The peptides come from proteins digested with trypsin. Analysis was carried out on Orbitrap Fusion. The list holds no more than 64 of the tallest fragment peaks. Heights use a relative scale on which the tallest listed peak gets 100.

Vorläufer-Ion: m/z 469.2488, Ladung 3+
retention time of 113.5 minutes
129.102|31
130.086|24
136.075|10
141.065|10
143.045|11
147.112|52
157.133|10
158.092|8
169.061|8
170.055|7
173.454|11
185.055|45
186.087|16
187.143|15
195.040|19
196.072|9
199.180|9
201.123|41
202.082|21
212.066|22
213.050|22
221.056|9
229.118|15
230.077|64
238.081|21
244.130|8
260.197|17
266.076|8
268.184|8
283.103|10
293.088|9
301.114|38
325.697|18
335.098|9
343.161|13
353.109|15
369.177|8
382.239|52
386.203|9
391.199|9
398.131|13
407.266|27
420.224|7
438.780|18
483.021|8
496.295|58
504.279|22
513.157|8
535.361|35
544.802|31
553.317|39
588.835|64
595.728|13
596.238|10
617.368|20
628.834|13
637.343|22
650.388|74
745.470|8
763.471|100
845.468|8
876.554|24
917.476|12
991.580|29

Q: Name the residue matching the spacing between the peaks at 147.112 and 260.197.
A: Peak-to-peak difference 113.085; matches leucine or isoleucine (L/I), residue mass 113.084.

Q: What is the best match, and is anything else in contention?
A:
  DNANDIIDKFIK (confidence 0.99)

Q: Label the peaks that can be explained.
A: 147.112 = y1; 260.197 = y2; 407.266 = y3; 535.361 = y4; 268.184 = y4++; 650.388 = y5; 325.697 = y5++; 763.471 = y6; 382.239 = y6++; 876.554 = y7; 438.780 = y7++; 991.580 = y8; 496.295 = y8++; 553.317 = y9++; 588.835 = y10++; 230.077 = b2; 301.114 = b3; 129.102 = y1-H2O; 130.086 = y1-NH3; 544.802 = y9-NH3++; 637.343 = y11-NH3++; 212.066 = b2-H2O; 213.050 = b2-NH3; 283.103 = b3-H2O; 398.131 = b4-NH3; 513.157 = b5-NH3; 202.082 = a2; 158.092 = internal-NA-CO; 186.087 = internal-NA; 201.123 = internal-DI-CO; 229.118 = internal-DI; 244.130 = internal-DK; 343.161 = internal-NDI; 391.199 = internal-DKF; 504.279 = internal-IDKF

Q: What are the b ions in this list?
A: b2 and b3.

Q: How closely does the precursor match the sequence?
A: Theoretical m/z 469.2489; mass error -0.2 ppm.

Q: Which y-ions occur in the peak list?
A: y1, y2, y3, y4, y5, y6, y7, y8, y9 and y10.